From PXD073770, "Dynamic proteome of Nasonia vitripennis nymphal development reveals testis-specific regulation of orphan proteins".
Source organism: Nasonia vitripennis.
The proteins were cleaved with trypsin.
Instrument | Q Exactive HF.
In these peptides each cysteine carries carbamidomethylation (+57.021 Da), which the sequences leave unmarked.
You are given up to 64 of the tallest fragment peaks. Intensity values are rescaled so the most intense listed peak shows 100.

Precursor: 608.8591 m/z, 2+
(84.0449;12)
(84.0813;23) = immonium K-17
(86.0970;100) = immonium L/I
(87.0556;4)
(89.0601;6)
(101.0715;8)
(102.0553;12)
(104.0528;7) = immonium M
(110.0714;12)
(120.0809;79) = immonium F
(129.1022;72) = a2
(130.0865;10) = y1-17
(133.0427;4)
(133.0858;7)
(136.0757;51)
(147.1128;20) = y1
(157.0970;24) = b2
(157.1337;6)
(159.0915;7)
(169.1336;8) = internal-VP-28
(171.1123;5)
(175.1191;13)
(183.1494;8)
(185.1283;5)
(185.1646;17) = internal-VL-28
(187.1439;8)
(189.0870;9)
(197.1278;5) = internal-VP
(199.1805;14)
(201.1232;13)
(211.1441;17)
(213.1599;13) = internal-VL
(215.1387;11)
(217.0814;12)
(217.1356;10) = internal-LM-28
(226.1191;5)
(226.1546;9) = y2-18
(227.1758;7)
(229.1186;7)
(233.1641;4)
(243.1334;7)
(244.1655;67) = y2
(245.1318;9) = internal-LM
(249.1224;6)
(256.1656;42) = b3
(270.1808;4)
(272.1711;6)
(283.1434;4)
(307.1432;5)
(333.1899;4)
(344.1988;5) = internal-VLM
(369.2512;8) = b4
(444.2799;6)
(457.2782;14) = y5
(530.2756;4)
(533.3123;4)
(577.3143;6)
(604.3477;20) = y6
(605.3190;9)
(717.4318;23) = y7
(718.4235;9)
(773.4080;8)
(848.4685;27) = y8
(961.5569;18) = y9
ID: GVVLMLFGGVPK
Estimated confidence: very strong, 99%
PTMs: none
Molecular formula: C58H97N13O13S
Monoisotopic mass: 1215.7050 Da
Bonds covered: 8 of 11
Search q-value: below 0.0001
Protein's organism: Nasonia vitripennis
Observed mass: 1215.704 Da
Order not fixed by the main ion series: G1-V2, G8-V10